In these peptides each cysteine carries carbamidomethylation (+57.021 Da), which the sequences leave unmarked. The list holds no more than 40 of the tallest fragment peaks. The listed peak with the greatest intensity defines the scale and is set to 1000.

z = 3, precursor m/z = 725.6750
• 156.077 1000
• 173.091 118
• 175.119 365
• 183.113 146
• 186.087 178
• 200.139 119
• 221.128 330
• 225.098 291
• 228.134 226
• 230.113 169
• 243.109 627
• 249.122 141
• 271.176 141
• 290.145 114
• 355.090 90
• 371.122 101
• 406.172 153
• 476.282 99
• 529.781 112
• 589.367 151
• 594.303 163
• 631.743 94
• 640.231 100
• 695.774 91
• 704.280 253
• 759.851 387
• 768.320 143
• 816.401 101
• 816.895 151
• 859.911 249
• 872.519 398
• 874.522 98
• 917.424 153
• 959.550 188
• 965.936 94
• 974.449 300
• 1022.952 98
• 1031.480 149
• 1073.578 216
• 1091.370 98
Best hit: LNNDSLSEDEIRQIEEDR
Confidence: very strong
Alternatives: none
Modifications: none; Elemental formula: C87H143N27O38; Error: -2.6 ppm; Explained intensity: 32%; Bond coverage: 10 of 17; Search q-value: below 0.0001; Protein match: Carboxyl-terminal protease family protein (SPO3812, Q5LLV9); Protein's organism: Ruegeria pomeroyi
Matched peaks: y12++ = 759.851; y1 = 175.119; y16++ = 974.449; y14++ = 859.911; b2 = 228.134; y9++ = 594.303; y15++ = 917.424; y17++ = 1031.480; a2 = 200.139; y2 = 290.145; y8++ = 529.781; y13++ = 816.401; y17-NH3++ = 1022.952; y16-NH3++ = 965.936

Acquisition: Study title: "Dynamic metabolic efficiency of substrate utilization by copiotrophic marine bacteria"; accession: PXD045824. The study's record names Alteromonas macleodii and Ruegeria pomeroyi DSS-3. Conditions of this sample: strain: DSS-3; material: cells; medium: acetate. Enzyme used for proteolysis: trypsin. The instrument in this experiment was Orbitrap Fusion.